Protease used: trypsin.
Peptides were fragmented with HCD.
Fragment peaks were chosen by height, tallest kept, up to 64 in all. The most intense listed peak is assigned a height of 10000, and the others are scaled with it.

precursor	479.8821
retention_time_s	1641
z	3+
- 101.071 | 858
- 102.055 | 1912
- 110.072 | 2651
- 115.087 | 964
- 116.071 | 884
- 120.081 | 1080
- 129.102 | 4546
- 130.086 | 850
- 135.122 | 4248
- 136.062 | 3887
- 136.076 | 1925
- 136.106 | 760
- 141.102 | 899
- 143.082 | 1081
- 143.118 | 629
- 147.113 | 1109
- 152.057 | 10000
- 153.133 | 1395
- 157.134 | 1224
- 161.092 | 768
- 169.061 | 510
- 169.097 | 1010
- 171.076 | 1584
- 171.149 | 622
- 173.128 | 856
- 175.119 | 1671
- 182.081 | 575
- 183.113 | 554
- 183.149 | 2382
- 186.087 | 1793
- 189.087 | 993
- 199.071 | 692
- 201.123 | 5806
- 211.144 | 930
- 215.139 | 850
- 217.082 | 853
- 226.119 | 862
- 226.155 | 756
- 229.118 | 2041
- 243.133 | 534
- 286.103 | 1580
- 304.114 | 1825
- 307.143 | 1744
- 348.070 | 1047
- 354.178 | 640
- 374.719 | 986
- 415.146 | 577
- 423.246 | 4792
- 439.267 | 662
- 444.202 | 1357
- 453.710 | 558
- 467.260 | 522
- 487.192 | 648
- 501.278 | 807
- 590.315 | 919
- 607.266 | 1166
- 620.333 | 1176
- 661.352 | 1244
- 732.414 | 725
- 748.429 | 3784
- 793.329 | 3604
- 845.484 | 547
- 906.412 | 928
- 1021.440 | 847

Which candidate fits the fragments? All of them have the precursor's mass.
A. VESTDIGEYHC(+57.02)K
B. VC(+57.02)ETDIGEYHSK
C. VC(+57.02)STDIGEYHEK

Option: A; peptide: VESTDIGEYHC(+57.02)K. Looking at matched b and y ions, we get 9 for A, 1 for B and 1 for C.

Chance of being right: 99%
Interpreted peaks:
102.055  E immonium
110.072  H immonium
129.102  y1-H2O
130.086  y1-NH3
136.076  Y immonium
147.113  y1
201.123  a2
229.118  b2
286.103  int STD-H2O
304.114  int STD
307.143  y2
444.202  y3
453.710  y7++
487.192  int GEYH
607.266  y4
793.329  y6
906.412  y7
1021.440  y8